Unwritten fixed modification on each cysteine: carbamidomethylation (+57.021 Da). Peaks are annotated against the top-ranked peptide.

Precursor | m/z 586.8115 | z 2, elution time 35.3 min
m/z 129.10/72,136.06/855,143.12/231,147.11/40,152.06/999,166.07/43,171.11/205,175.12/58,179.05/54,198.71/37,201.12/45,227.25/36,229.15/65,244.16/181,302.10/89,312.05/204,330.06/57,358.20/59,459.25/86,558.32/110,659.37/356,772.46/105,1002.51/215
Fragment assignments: 147.11 y1 +K, 244.16 y2 +P, 358.20 y3 +N, 459.25 y4 +T, 558.32 y5 +V, 659.37 y6 +T, 772.46 y7 +L, 1002.51 y9 +DD, 171.11 b2 +VA, 129.10 y1-H2O, 143.12 a2, 302.10 internal ADD
Interpretation: VADDLTVTNPK
Confidence in the match: 99%
Formula: C50H85N13O19; Calculated mass: 1171.6085 Da; Precursor mass error: -0.0 ppm; Share of listed intensity explained: 42%; Species: Saccharomyces cerevisiae; Observed mass: 1171.608 Da; Peptide ends: one end was not made by the enzyme; Residues the ladder does not order: V1-A2

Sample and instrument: The sample material stems from Homo sapiens. Digest: trypsin. Measurements were performed with Q Exactive Plus as the instrument.